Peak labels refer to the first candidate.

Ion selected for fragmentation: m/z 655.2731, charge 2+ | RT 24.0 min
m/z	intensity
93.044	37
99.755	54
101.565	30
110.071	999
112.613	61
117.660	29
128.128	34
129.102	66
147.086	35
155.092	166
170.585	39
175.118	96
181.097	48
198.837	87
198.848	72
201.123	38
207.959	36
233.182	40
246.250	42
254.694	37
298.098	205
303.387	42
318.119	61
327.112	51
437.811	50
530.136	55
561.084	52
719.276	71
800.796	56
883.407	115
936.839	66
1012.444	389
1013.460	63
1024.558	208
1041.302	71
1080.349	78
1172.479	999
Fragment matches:
175.12	y(1)
883.41	y(7)
1012.44	y(8)
1172.48	y(9)
298.10	b(2)
201.12	internal-LS
110.07	imm H
Proposed peptide: HC(+57.02)EQC(+57.02)LSGYR
Probability correct: 90%
Chemical formula: C52H80N18O18S2 | Calculated monoisotopic mass: 1308.5339 Da | Error: -1.7 ppm | Intensity explained: 61% | Bonds covered: 4 of 9 | Protein's organism: Schistosoma mansoni | Order taken from the database: Q4-Y9

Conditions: organism=Schistosoma mansoni. The sample: material: esophageal fragment of adult worm; time: adult, 45 days after mouse infection. The digesting enzyme was trypsin. Acquisition instrument: Q Exactive HF.